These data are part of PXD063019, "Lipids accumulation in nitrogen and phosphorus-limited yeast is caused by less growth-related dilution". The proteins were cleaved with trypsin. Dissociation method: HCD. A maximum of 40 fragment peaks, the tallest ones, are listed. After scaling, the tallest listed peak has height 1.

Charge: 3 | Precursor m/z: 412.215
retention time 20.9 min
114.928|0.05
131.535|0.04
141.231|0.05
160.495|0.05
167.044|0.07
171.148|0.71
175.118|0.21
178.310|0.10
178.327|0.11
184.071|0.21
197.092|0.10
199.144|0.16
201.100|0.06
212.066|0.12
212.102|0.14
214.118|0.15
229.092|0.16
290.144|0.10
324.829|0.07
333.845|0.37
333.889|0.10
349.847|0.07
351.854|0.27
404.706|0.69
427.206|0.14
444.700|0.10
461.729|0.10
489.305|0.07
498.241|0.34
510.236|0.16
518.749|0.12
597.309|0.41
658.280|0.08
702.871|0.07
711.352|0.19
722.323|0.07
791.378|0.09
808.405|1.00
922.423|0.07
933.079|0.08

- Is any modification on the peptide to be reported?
  No modifications to list.

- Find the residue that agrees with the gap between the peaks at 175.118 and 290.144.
  Between the peaks lies a gap of 115.026, matching aspartate (D), for which the residue mass is 115.027.

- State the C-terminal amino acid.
  R (arginine).

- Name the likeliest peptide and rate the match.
  1. VVNNPNVAHDR (99%)

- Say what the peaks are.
  171.148 = a2; 175.118 = y1; 199.144 = b2; 212.102 = int NP; 214.118 = int VN; 229.092 = int NN; 290.144 = y2; 404.706 = y7++; 427.206 = y3; 461.729 = y8++; 498.241 = y4; 510.236 = y9-NH3++; 518.749 = y9++; 597.309 = y5; 711.352 = y6; 791.378 = y7-NH3; 808.405 = y7

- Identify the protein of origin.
  Uncharacterized protein (AAT19DRAFT_10426, A0A2T0A0L4, Rhodotorula toruloides), residues 869 to 879 (shared; other genes: 2).

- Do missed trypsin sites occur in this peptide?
  No missed sites.

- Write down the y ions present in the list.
  y1, y2, y3, y4, y5, y6, y7, y8 and y9.